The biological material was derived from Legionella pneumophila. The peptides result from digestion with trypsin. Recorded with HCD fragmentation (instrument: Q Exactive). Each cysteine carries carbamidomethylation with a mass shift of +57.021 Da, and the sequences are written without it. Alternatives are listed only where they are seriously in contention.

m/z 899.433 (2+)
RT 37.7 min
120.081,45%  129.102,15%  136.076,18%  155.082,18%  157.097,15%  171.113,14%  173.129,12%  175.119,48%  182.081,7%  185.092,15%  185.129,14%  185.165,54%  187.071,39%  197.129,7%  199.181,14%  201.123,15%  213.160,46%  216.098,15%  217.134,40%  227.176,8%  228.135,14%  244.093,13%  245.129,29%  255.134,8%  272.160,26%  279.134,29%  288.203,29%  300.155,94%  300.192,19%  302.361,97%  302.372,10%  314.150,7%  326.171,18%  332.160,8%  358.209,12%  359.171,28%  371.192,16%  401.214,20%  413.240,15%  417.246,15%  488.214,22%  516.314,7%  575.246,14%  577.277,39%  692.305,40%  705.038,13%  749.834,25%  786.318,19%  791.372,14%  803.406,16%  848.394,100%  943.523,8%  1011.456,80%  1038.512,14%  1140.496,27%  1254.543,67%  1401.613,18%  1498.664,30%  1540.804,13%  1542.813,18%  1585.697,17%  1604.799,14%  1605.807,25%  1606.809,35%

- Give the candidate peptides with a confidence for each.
  1) VLSPFNEYGVDCEIR (99%)

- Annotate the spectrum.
  848.394: y(7)
1011.456: y(8)
1254.543: y(10)
185.165: a(2)
175.119: y(1)
213.160: b(2)
120.081: Imm-F
217.134: internal PF-CO
692.305: y(5)
577.277: y(4)
1498.664: y(12)
245.129: internal PF
288.203: y(2)
359.171: internal PFN
1140.496: y(9)
749.834: y(12)^2
488.214: internal PFNE
300.192: b(3)
1401.613: y(11)
136.076: Imm-Y
1585.697: y(13)
201.123: internal LS
185.092: internal SP
216.098: internal NE-CO
129.102: internal GV-CO
157.097: internal GV
417.246: y(3)
791.372: y(6)
244.093: internal NE
173.129: internal LS-CO
332.160: internal SPF
314.150: internal SPF-H2O

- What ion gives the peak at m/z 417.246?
  m/z 417.246, ion y(3), the last 3 residues (EIR), charge 1+.

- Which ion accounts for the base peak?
  What appears at m/z 848.394 is y(7), namely the last 7 residues (GVDCEIR), charge 1+.

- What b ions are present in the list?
  b2 and b3.